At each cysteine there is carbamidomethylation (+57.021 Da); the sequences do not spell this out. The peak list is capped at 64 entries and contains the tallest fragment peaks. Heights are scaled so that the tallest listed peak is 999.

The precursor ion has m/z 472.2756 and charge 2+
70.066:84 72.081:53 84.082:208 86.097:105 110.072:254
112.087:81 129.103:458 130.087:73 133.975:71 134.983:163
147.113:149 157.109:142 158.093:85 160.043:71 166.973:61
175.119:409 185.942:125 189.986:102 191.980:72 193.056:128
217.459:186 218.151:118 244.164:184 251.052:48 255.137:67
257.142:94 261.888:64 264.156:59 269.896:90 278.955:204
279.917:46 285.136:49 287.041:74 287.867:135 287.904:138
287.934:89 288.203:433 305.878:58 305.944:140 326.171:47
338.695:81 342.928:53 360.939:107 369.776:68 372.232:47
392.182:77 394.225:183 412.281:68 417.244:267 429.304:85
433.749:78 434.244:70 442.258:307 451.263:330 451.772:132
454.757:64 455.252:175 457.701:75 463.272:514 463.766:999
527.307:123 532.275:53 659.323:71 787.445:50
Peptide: RVRDELR [high, 95%]
Mods: none
Calculated monoisotopic mass: 942.5359 Da
Error: +0.8 ppm
Explained intensity: 39%
Bond coverage: 5 of 6
Source protein: Adenylosuccinate lyase (Adsl, P54822)
Position in protein: 188-194
Taxon: Mus musculus
Measured neutral mass: 942.537 Da
Assigned peaks: 72.081 -> immonium V | 86.097 -> immonium L/I | 112.087 -> immonium R-NH3 | 157.109 -> y1-H2O | 158.093 -> y1-NH3 | 175.119 -> y1 | 264.156 -> b4^2 | 288.203 -> y2 | 394.225 -> y6^2 | 412.281 -> b3 | 417.244 -> y3 | 463.272 -> precursor-H2O^2 | 463.766 -> precursor-NH3^2 | 527.307 -> b4 | 532.275 -> y4 | 787.445 -> y6

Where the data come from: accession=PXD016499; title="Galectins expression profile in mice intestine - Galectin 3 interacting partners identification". Biological source: Mus musculus. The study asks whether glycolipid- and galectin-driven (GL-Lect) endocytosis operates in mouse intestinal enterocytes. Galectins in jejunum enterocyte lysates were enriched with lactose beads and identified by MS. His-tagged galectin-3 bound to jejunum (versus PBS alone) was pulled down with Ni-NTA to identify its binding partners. Experimental condition: strain: C57BL/6; material: jejunum enterocytes. Proteins were subjected to digestion with trypsin. Frag. method: HCD.